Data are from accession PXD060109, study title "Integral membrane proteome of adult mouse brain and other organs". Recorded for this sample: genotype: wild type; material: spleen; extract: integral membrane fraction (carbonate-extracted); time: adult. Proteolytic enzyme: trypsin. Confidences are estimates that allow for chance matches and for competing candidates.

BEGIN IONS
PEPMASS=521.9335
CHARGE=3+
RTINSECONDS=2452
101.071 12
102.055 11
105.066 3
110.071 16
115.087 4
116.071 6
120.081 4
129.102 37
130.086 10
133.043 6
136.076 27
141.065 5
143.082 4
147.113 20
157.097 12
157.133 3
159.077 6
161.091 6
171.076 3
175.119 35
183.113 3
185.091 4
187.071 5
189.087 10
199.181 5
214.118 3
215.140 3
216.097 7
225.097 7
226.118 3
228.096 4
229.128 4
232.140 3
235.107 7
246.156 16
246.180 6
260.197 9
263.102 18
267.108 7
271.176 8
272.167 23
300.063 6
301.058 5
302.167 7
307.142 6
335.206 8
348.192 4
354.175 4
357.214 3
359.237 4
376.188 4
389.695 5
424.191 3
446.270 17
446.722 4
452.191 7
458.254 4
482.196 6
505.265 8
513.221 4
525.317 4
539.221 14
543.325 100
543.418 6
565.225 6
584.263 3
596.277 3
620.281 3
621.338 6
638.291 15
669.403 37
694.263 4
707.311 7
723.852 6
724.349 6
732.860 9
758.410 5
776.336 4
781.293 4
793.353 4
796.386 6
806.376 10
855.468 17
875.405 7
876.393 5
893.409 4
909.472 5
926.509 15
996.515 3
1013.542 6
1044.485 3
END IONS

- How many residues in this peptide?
  Its length is 16 residues.

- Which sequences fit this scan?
  #1 VGGAEHSPASQPSLAR: near certain, 99%

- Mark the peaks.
  175.119 (y1 +R); 246.156 (y2 +A); 359.237 (y3 +L); 446.270 (y4 +S); 543.325 (y5 +P); 272.167 (y5 2+); 758.410 (y7 +SQ); 926.509 (y9 +PA); 1013.542 (y10 +S); 732.860 (y15 2+); 157.097 (b2 +VG); 214.118 (b3 +G); 638.291 (b7); 806.376 (b9 +PA); 893.409 (b10 +S); 229.128 (y2-NH3); 525.317 (y5-H2O); 909.472 (y9-NH3); 996.515 (y10-NH3); 723.852 (y15-H2O 2+); 724.349 (y15-NH3 2+); 620.281 (b7-H2O); 875.405 (b10-H2O); 129.102 (a2); 141.065 (int AS-H2O); 159.077 (int AS); 185.091 (int SP); 216.097 (int SQ); 225.097 (int HS); 226.118 (int QP); 267.108 (int EH); 101.071 (imm Q); 102.055 (imm E); 110.071 (imm H)

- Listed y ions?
  y1, y2, y3, y4, y5, y7, y9, y10 and y15.